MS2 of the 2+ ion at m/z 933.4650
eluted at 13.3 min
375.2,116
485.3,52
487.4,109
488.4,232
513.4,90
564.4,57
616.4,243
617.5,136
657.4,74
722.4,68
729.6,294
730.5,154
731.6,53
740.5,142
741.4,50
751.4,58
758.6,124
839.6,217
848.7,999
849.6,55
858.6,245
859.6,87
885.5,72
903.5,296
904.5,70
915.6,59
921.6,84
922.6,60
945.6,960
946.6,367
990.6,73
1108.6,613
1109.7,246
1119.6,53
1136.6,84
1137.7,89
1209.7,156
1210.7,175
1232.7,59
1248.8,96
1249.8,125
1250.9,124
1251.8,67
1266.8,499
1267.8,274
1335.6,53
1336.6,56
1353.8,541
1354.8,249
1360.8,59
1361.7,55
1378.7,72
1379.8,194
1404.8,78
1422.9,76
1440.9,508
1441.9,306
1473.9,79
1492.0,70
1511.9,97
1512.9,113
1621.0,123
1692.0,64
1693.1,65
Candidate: GLPSASSGTYSQ[+0.9840]LQLQ[+0.9840]AR
Match confidence: 60%
Also possible: GLPSASSGTYSQLQ[+0.9840]LQ[+0.9840]AR (35%)
Observed mass: 1864.915 Da
Explained peaks, taking the likeliest candidate: 375.2 -> y3, 488.4 -> y4, 616.4 -> y5, 729.6 -> y6, 858.6 -> y7, 945.6 -> y8, 1108.6 -> y9, 1209.7 -> y10, 1266.8 -> y11, 1353.8 -> y12, 1440.9 -> y13, 1511.9 -> y14, 848.7 -> y16 2+, 513.4 -> b6, 657.4 -> b8, 758.6 -> b9, 921.6 -> b10, 1137.7 -> b12, 1378.7 -> b14, 1492.0 -> b15, 1621.0 -> b16, 1692.0 -> b17, 1248.8 -> y11-H2O, 1249.8 -> y11-NH3, 1422.9 -> y13-H2O, 839.6 -> y16-H2O 2+, 740.5 -> b9-H2O, 903.5 -> b10-H2O, 990.6 -> b11-H2O, 1119.6 -> b12-H2O, 1232.7 -> b13-H2O, 1360.8 -> b14-H2O, 1473.9 -> b15-H2O, 485.3 -> a6, 730.5 -> y6 iso1, 741.4 -> b9-H2O iso1, 859.6 -> y7 iso1, 904.5 -> b10-H2O iso1, 922.6 -> b10 iso1, 946.6 -> y8 iso1, 1109.7 -> y9 iso1, 1250.9 -> y11-NH3 iso1, 1267.8 -> y11 iso1, 1354.8 -> y12 iso1, 1441.9 -> y13 iso1, 1512.9 -> y14 iso1, 1693.1 -> b17 iso1

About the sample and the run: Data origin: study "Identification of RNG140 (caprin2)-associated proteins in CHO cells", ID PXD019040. Origin (species): Rattus norvegicus. Recorded for this sample: strain: CHO; material: cells; genotype: stable expression of RNG140-GFP; treatment: anti-GFP immunoprecipitation; extract: immunoprecipitate, in-gel trypsin digest. For digestion, trypsin was used. Spectra were acquired on LTQ Orbitrap Elite. Fragment tolerance: 0.5 m/z.